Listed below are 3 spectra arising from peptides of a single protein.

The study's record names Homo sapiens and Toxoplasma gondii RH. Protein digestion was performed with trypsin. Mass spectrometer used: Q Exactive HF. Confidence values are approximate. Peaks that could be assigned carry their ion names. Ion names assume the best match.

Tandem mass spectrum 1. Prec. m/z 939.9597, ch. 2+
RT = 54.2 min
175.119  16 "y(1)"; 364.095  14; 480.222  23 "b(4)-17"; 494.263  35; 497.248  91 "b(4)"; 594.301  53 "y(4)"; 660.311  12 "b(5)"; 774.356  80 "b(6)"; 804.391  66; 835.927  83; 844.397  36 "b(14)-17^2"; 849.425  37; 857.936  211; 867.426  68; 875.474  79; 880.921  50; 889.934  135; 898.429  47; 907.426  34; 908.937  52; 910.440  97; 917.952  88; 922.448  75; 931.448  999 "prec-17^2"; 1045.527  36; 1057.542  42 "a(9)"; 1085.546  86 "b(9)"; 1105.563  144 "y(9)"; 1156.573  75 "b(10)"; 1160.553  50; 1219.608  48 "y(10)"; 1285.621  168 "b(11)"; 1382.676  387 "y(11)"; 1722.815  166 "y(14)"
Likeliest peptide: RPQDYNPTLAEQQYR (very high)

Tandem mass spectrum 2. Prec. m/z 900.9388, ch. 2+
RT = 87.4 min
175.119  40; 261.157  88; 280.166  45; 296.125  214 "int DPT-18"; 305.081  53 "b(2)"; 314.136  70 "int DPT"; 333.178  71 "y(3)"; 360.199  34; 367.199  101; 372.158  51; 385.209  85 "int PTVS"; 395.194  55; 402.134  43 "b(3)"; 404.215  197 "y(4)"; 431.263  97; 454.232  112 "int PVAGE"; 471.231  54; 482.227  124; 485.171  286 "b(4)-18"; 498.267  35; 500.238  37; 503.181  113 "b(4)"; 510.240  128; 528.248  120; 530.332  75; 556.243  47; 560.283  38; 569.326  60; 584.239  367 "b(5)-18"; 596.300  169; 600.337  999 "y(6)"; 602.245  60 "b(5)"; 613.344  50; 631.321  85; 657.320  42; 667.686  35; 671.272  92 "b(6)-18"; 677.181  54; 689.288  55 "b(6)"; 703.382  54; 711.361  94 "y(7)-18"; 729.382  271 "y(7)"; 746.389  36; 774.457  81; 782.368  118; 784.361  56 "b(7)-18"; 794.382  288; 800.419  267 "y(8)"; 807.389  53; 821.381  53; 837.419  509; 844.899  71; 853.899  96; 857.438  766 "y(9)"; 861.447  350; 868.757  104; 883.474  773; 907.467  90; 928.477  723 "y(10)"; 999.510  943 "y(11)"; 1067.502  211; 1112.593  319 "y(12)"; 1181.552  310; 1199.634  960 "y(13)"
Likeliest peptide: [+42.0106]-M[+15.9949]DPTVSLAAGAEPVAGEK (very high)

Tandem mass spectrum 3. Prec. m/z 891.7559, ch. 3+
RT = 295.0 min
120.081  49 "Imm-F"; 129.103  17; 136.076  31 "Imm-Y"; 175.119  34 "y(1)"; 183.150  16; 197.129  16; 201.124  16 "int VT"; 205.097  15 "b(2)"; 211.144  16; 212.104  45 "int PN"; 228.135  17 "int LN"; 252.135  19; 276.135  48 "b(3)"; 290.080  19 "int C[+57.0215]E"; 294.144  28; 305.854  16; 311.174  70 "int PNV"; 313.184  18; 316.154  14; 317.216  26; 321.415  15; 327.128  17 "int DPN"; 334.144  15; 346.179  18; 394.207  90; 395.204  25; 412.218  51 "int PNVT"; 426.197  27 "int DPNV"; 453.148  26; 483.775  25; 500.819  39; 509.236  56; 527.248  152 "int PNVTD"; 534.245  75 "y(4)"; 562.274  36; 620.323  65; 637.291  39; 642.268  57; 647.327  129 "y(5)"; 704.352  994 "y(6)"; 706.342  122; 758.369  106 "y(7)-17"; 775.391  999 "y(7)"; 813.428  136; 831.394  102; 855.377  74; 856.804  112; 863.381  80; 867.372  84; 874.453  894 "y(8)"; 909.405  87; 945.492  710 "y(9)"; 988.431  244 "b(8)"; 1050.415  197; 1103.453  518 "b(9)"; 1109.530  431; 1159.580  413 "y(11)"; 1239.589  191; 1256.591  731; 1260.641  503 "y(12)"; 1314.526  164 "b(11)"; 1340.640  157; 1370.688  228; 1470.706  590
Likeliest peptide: GFAFC[+57.0215]EYLDPNVTDVAVAGLNNMR (very high)

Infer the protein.
RNA binding motif-containing protein (BN1205_084980, A0A0F7V4G5, Toxoplasma gondii).

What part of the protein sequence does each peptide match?
MDPTVSLAAGAEPVAGEK (1-18), RPQDYNPTLAEQQYR (267-281), GFAFCEYLDPNVTDVAVAGLNNMR (371-394).

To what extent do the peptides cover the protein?
They cover 8% of the protein, 57 of its 725 residues.